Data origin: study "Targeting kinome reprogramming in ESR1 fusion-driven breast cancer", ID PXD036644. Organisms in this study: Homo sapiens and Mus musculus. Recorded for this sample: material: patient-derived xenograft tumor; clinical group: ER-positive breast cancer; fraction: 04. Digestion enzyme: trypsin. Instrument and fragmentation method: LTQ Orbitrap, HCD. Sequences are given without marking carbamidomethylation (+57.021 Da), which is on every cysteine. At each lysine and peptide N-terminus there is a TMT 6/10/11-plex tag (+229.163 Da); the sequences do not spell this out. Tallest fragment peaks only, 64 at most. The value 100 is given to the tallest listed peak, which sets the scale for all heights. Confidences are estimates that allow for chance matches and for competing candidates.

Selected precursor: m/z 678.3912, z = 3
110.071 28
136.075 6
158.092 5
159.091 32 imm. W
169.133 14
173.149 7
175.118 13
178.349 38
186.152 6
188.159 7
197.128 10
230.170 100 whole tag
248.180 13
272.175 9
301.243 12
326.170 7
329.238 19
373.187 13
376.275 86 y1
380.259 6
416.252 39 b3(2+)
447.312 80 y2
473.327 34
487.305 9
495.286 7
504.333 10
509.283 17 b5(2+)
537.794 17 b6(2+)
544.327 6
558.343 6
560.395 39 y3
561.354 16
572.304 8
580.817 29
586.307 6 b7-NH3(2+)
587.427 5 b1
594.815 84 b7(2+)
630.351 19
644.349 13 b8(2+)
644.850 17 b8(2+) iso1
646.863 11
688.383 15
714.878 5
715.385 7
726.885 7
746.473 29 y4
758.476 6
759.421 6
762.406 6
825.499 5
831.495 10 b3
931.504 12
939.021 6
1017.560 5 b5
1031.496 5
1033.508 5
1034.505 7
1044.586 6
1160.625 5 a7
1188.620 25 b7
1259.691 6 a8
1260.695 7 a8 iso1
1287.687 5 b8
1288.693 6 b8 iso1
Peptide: KEDGEGNVWIAK [99%]
Calculated mass: 2032.1562 Da
Cleavages seen: 9 of 11
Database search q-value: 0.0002